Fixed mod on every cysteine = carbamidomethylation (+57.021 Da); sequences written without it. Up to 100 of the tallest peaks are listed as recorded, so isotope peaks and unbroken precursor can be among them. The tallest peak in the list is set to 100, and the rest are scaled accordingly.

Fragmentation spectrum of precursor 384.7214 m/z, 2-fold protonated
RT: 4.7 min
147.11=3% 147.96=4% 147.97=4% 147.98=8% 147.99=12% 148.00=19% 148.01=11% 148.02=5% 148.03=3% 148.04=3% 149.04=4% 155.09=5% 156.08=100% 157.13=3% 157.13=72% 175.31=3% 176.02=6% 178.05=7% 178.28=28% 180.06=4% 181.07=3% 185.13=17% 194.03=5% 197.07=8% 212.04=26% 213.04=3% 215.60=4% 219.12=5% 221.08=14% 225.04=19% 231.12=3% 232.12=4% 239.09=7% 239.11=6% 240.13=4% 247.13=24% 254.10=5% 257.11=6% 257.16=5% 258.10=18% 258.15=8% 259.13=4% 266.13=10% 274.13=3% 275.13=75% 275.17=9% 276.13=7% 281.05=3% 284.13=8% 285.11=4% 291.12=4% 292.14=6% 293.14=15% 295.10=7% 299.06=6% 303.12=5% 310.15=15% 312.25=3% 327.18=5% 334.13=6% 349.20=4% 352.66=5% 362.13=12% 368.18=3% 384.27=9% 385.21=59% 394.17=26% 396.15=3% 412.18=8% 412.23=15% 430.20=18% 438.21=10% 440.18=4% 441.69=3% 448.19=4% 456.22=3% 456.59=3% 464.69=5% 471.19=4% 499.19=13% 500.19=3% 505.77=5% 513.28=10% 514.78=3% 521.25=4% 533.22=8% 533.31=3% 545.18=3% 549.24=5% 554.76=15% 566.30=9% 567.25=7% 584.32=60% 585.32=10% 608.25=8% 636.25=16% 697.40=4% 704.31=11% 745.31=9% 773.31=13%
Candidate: AIATHQK
Probability: 99%
Chemical formula: C33H57N11O10; Bonds covered: 6 of 6; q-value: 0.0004; Protein's organism: Homo sapiens; Observed mass: 767.428 Da
Fragment ions:
mz,ion
147.11,y1 +K
275.17,y2 +Q
412.23,y3 +H
513.28,y4 +T
584.32,y5 +A
697.40,y6 +I
349.20,y6²⁺
185.13,b2 +AI
257.16,y2-H2O
258.15,y2-NH3
566.30,y5-H2O
157.13,a2
292.14,int ATH-H2O
310.15,int ATH
438.21,int ATHQ
585.32,y5 iso1

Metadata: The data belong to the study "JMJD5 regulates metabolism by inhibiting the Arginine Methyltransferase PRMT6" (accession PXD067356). Species in the dataset: Homo sapiens and Mus musculus. The sample: genotype: JMJD5 catalytically dead mutant. Digestion enzyme: trypsin. Instrument: Orbitrap Fusion Lumos, HCD.